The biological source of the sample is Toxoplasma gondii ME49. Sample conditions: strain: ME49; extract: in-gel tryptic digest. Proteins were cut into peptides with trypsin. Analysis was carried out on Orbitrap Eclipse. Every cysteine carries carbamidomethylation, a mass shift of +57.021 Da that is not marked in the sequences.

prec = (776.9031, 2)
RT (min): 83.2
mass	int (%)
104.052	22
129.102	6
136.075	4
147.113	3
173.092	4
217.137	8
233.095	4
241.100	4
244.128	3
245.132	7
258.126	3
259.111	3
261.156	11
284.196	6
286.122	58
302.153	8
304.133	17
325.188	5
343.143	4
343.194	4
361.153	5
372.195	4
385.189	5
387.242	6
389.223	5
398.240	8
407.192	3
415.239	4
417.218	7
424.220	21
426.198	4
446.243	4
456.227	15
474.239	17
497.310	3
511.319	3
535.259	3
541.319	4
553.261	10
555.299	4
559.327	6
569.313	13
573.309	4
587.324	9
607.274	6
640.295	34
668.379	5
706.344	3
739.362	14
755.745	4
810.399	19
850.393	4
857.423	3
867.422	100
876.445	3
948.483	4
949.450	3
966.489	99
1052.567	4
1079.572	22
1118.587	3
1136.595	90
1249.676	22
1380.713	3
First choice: ATMLGIVGAVSEYNK
Estimated confidence: 0.99
Formula: C68H113N17O22S; Precursor error: -3.2 ppm; Explained intensity: 87%; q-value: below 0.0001; Neutral mass: 1551.792 Da; Order not shown by the fragments: A1-T2
Ion assignments: y8 at 867.422, y9 at 966.489, y11 at 1136.595, b3-H2O at 286.122, y5 at 640.295, y10 at 1079.572, y12 at 1249.676, imm M at 104.052, y3 at 424.220, y7 at 810.399, b3 at 304.133, b5 at 474.239, b5-H2O at 456.227, y6 at 739.362, b6-H2O at 569.313, y2 at 261.156, y4 at 553.261, b6 at 587.324, MLG internal at 302.153, ML-CO internal at 217.137, ML internal at 245.132, b4 at 417.218, a6 at 559.327, y1-H2O at 129.102, LGI internal at 284.196, b7-H2O at 668.379, a4 at 389.223, y8-NH3 at 850.393, imm Y at 136.075, MLGI internal at 415.239, b2 at 173.092, a5 at 446.243, y9-H2O at 948.483, TM internal at 233.095, y13 at 1380.713, y2-NH3 at 244.128, y1 at 147.113, y3-NH3 at 407.192, y11-H2O at 1118.587